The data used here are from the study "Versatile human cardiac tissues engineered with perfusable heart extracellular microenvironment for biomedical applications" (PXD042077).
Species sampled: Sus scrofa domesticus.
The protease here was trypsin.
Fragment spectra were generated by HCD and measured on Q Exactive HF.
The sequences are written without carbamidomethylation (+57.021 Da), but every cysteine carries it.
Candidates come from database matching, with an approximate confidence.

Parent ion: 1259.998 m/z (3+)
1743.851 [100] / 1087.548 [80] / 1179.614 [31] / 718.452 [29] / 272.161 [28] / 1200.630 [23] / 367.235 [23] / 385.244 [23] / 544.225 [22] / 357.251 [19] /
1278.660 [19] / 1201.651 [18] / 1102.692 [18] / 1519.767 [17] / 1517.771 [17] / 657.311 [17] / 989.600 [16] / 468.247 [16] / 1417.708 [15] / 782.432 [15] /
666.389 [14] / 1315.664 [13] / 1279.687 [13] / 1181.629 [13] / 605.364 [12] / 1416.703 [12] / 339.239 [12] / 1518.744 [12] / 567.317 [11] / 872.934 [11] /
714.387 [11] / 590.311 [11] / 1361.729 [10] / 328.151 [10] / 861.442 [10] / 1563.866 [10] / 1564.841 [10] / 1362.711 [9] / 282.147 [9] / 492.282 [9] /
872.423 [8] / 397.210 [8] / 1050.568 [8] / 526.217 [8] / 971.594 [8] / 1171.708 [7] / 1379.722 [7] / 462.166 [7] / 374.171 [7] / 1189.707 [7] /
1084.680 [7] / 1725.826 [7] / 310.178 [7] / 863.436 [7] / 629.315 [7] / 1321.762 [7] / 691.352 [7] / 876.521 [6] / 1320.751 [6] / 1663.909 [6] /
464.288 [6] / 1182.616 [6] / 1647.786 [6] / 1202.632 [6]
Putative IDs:
1. LGTLPPSPLLLSMNEVTASLPETTDLPEFFVASYK: 0.99
Monoisotopic mass: 3776.9474 Da; Share of listed intensity explained: 70%; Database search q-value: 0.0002; Protein match: Tubulointerstitial nephritis antigen (TINAG, A0A8D1ZMV5); Species: Sus scrofa; Residues whose order the peaks leave open: L1-T3, P5-S7, P8-L9, N14-E15, V16-L20, P21-E22, P27-E28, Y34-K35
Ions assigned: 272.16 b3, 282.15 int(PPS), 310.18 y2, 328.15 int(PET), 357.25 a4, 367.24 b4-H2O, 374.17 int(PEF), 385.24 b4, 397.21 y3, 462.17 int(SMNE), 464.29 b5-H2O, 468.25 y4, 492.28 int(PPSPL), 544.23 int(PETTD), 567.32 y5, 605.36 int(PPSPLL), 657.31 int(PETTDL), 666.39 b7, 714.39 y6, 861.44 y7, 863.44 y15-H2O²⁺, 872.42 y15²⁺, 876.52 b9, 971.59 b10-H2O, 989.60 b10, 1084.68 b11-H2O, 1087.55 y9, 1102.69 b11, 1171.71 b12-H2O, 1182.62 y10-H2O, 1189.71 b12, 1200.63 y10, 1315.66 y11, 1320.75 b13, 1321.76 b13 M+1, 1416.70 y12, 1417.71 y12 M+1, 1517.77 y13, 1563.87 b15, 1725.83 y15-H2O, 1743.85 y15